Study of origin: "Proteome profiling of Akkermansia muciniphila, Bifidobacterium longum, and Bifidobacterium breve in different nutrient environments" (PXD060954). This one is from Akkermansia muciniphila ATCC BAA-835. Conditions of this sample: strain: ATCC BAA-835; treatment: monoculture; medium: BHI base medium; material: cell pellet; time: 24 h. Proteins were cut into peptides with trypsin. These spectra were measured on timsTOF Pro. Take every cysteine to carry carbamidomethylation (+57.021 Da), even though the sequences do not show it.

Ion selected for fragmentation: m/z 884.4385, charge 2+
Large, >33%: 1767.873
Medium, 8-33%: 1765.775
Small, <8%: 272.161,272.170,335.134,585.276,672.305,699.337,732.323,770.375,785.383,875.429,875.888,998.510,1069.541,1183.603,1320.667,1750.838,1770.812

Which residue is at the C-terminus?
That is arginine (R).

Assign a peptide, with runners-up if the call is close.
{"GYNIHSLNVAPSQDPR": 0.99}

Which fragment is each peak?
272.170: y2 | 335.134: b3 | 585.276: b5 | 672.305: b6 | 699.337: y6 | 770.375: y7 | 785.383: b7 | 875.429: precursor-H2O++ | 998.510: b9 | 1069.541: b10 | 1183.603: y11 | 1320.667: y12 | 1767.873: precursor